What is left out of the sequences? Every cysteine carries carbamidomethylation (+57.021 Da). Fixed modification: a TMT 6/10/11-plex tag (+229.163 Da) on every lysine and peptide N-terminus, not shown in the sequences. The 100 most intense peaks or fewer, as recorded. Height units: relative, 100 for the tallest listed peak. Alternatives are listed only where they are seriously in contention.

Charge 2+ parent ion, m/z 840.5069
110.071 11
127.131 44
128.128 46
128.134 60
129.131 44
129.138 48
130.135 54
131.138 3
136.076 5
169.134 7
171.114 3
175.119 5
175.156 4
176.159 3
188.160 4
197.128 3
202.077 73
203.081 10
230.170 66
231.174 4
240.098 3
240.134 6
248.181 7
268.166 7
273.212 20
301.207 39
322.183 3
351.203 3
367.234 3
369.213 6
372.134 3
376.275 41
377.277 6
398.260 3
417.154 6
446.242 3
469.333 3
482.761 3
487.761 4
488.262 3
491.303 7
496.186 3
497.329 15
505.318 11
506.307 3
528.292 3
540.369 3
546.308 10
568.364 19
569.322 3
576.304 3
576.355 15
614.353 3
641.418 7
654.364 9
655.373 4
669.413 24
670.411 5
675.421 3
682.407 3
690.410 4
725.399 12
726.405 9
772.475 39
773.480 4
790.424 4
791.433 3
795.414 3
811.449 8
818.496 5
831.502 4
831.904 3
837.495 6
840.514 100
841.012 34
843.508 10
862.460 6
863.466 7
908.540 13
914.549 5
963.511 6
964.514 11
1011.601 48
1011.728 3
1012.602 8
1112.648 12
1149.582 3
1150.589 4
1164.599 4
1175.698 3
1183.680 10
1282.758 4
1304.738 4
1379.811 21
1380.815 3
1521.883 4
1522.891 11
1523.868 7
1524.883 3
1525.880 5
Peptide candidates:
- APVATPAAVPAEK (prob. 0.60)
- APVATPAAPVAEK (prob. 0.35)
These differ by one swap of neighbours.
Measured neutral mass: 1678.999 Da
Peak annotations, taking the likeliest candidate: 127.13: reporter; 128.13: reporter; 128.13: reporter; 129.13: reporter; 129.14: reporter; 130.14: reporter; 131.14: reporter; 169.13: int. PV-CO; 171.11: int. VA; 197.13: int. PV; 230.17: intact tag; 231.17: intact tag isotope; 240.13: int. PAA; 268.17: int. PVA; 273.21: a1; 301.21: b1; 369.21: int. PVAT; 376.28: y1; 377.28: y1 isotope; 398.26: b2; 469.33: a3; 497.33: b3; 505.32: y2; 506.31: y8 2+; 540.37: a4; 568.36: b4; 576.36: y3; 641.42: a5; 669.41: b5; 670.41: b5 isotope; 690.41: y12 2+; 772.48: y5; 773.48: y5 isotope; 831.50: parent-H2O 2+; 837.50: b7; 843.51: y6; 908.54: b8; 914.55: y7; 1011.60: y8; 1012.60: y8 isotope; 1112.65: y9; 1175.70: b11; 1183.68: y10; 1282.76: y11; 1304.74: b12; 1379.81: y12; 1380.82: y12 isotope

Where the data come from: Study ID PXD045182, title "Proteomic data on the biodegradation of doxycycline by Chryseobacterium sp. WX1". The sample under study is from Chryseobacterium sp. P567. Recorded for this sample: strain: WX1; material: cells; time: 24 h; medium: doxycycline degradation medium. For digestion, trypsin was used. MS instrument: Orbitrap Exploris 480 | fragmentation: HCD.